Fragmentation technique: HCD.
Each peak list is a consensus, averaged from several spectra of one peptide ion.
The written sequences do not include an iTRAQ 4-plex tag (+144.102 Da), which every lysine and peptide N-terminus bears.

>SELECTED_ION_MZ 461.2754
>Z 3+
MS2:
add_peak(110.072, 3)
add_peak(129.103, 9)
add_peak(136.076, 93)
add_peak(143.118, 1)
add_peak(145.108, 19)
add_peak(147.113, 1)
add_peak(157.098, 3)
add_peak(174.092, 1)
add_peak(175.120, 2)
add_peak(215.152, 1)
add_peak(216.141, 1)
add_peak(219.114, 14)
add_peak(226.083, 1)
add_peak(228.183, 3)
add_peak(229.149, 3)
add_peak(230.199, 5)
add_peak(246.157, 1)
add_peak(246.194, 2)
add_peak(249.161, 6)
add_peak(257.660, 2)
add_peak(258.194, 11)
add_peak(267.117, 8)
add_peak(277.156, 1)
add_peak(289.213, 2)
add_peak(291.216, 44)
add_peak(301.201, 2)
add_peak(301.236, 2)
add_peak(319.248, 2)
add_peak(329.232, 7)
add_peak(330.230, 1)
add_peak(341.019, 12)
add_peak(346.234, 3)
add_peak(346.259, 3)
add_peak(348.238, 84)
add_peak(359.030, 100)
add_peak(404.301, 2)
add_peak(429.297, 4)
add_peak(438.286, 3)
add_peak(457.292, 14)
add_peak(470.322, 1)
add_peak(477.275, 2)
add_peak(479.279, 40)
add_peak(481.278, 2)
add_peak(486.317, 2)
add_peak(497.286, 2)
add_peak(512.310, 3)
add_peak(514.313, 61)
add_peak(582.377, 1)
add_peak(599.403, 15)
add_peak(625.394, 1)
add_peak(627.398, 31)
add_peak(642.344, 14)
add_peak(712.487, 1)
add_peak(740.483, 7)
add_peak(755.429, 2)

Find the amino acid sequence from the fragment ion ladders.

Since the precursor at m/z 461.2754 has charge 3+, its neutral mass is 1380.804 Da.

The y ions, taken from the C-terminus, build up from water plus a proton (19.018):
y1 291.216: +272.198 = K(+144.10)
y2 348.238: +57.022 = G
y3 479.279: +131.041 = M
y4 642.344: +163.065 = Y
y5 755.429: +113.085 = L/I
Whole peptide (MH+) minus the last y ion: 626.38 = a stretch of undetermined residues

We read the b series from the N-terminus, starting from a proton (1.007):
b1 258.194: +257.187 = L/I with the terminal +144.10
b2 329.232: +71.038 = A
b3 457.292: +128.060 = Q
b4 514.313: +57.021 = G
b5 627.398: +113.085 = L/I
b6 740.483: +113.085 = L/I

The spectrum matches LAQGLLYMGK, whose calculated mass is 1380.804 Da. Telling L from I takes more than these masses.

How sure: firm
Peak identities: 291.216 y1; 348.238 y2; 479.279 y3; 642.344 y4; 755.429 y5; 258.194 b1; 329.232 b2; 457.292 b3; 514.313 b4; 627.398 b5; 740.483 b6; 330.230 y2-H2O; 497.286 b4-NH3; 230.199 a1; 301.236 a2; 429.297 a3; 486.317 a4; 599.403 a5; 712.487 a6; 249.161 int(LY-CO); 277.156 int(LY); 136.076 immonium Y; 145.108 tag ion